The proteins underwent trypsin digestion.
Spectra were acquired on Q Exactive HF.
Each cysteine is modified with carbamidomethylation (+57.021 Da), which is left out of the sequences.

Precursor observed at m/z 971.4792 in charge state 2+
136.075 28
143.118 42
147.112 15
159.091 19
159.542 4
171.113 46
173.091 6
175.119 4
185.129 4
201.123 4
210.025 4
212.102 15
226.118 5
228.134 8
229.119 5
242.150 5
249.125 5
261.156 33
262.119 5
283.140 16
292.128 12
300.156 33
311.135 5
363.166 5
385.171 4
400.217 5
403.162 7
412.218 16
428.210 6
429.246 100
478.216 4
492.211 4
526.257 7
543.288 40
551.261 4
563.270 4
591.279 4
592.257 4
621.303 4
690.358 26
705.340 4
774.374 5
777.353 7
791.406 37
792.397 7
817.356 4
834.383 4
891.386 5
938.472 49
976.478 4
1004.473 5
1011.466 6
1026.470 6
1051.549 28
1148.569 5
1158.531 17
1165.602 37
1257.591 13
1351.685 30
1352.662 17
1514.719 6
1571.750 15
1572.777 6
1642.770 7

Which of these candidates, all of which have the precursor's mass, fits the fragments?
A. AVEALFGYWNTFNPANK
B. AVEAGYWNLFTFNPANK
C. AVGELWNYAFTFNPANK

Final answer: B, AVEAGYWNLFTFNPANK.

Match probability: 99%
Identified fragments:
136.075,imm Y
143.118,a(2)
147.112,y(1)
159.091,imm W
171.113,b(2)
201.123,internal VE-CO
212.102,internal NP
228.134,internal NL
229.119,internal VE
249.125,internal FT
261.156,y(2)
262.119,internal FN
283.140,internal NPA
292.128,internal AGY
300.156,b(3)
363.166,internal TFN
400.217,a(5)
412.218,y(4)-NH3
428.210,b(5)
429.246,y(4)
526.257,y(5)-NH3
543.288,y(5)
591.279,b(6)
690.358,y(6)
774.374,y(7)-NH3
777.353,b(7)
791.406,y(7)
891.386,b(8)
938.472,y(8)
1004.473,b(9)
1051.549,y(9)
1148.569,y(10)-NH3
1165.602,y(10)
1351.685,y(11)
1514.719,y(12)
1571.750,y(13)
1642.770,y(14)